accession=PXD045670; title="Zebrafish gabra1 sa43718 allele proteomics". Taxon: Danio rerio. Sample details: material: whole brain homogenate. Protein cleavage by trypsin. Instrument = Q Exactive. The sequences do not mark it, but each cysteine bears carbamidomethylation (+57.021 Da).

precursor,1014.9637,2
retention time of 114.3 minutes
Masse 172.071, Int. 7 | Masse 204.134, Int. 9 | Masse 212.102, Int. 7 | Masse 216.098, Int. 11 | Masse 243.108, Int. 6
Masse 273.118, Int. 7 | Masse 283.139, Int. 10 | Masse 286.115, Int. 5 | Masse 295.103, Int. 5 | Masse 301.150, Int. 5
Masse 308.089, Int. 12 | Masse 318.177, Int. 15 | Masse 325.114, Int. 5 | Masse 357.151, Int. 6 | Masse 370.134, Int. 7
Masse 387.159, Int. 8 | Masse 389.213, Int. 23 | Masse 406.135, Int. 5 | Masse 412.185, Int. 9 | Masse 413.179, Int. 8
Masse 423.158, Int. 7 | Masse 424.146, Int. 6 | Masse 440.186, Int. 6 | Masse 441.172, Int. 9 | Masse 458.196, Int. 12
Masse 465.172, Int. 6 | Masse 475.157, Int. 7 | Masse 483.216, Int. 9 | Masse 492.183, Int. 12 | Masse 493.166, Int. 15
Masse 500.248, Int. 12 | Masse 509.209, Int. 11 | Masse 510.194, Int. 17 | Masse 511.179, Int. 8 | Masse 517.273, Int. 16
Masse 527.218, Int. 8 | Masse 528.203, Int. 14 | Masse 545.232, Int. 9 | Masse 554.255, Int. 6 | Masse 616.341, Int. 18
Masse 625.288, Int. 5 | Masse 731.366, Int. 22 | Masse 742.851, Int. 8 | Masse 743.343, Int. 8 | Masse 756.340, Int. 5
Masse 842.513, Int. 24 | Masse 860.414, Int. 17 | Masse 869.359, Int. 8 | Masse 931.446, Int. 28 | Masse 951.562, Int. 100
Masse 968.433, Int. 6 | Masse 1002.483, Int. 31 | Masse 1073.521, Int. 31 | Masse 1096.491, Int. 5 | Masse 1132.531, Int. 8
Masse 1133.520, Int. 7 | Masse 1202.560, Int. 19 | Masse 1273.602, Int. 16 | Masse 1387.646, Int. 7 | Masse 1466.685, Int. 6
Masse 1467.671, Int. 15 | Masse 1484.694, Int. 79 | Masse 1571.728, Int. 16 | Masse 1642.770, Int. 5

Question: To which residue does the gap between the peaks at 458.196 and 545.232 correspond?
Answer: They sit 87.036 apart, and that matches serine (S) (residue mass 87.032).

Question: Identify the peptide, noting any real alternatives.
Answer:
1. TNGNASPNAEAAAEDVQANGK [high]

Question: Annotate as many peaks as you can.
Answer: internal NG (172.07), y2+ (204.13), internal PN (212.10), b2+ (216.10), internal GNA (243.11), b3+ (273.12), internal PNA (283.14), internal NGN (286.12), y3-NH3+ (301.15), y3+ (318.18), internal NGNA (357.15), b4-NH3+ (370.13), b4+ (387.16), y4+ (389.21), internal PNAE (412.19), b5-H2O+ (440.19), b5-NH3+ (441.17), b5+ (458.20), internal PNAEA (483.22), y5-NH3+ (500.25), y5+ (517.27), b6-H2O+ (527.22), b6-NH3+ (528.20), b6+ (545.23), internal PNAEAA (554.26), y6+ (616.34), y7+ (731.37), y15++ (742.85), y8+ (860.41), y9+ (931.45), y10+ (1002.48), y11+ (1073.52), y12+ (1202.56), y13+ (1273.60), y14+ (1387.65), y15-H2O+ (1466.69), y15-NH3+ (1467.67), y15+ (1484.69), y16+ (1571.73), y17+ (1642.77)

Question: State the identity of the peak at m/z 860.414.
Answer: m/z 860.414 represents y8+, namely the last 8 residues (EDVQANGK), charge 1+.